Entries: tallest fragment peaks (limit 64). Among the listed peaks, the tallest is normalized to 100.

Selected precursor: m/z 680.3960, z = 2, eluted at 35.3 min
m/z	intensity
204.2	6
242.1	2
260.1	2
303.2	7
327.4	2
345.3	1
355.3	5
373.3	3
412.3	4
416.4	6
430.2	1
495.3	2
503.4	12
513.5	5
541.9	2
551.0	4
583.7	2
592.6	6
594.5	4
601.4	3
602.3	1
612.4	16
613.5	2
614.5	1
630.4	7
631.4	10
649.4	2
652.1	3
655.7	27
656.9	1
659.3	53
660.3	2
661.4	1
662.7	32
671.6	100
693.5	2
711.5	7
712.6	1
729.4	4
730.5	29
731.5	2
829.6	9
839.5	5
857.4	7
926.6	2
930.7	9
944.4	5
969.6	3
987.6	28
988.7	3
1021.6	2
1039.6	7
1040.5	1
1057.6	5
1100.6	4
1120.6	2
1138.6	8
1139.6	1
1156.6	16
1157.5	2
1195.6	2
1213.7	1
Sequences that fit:
#1 TGTIGTVVQSIVGK - 99%
Modified residues: none
Molecular formula: C59H106N16O20
Monoisotopic mass: 1358.7769 Da
Residues whose order the peaks leave open: T1-G2, G13-K14
What each peak is:
ion	m/z
y2	204.2
y3	303.2
b4-H2O	355.3
b4	373.3
b5-H2O	412.3
y4	416.4
y5	503.4
b6-H2O	513.5
y11++	551.0
y12++	601.4
b7-H2O	612.4
b7-H2O iso1	613.5
b7	630.4
y6	631.4
precursor-H2O++	671.6
b8-H2O	711.5
b8	729.4
y7	730.5
y7 iso1	731.5
y8	829.6
b9-H2O	839.5
b9	857.4
b10-H2O	926.6
y9	930.7
b10	944.4
y10-H2O	969.6
y10	987.6
y10 iso1	988.7
b11-H2O	1039.6
b11	1057.6
y11	1100.6
b12-H2O	1138.6
b12	1156.6
b12 iso1	1157.5

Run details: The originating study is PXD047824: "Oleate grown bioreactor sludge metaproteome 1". Shotgun metaproteomics and 16S rRNA gene sequencing were used to identify pathways and key microorganisms in anaerobic conversion of long-chain fatty acids by bioreactor sludge communities. Communities degrading saturated (stearate) and unsaturated (oleate) fatty acids were compared; this dataset holds gel fractions of the oleate-grown sludge. The sample: organism: bioreactor sludge microbial community; material: anaerobic bioreactor sludge; treatment: oleate (C18:1); medium: oleate; extract: SDS-PAGE gel fraction, trypsin digest; method: nanoLC-MS/MS, LTQ-Orbitrap. The digesting enzyme was trypsin. Tandem mass spectra were obtained by CID. Expect fragment mass errors of up to 0.5 m/z.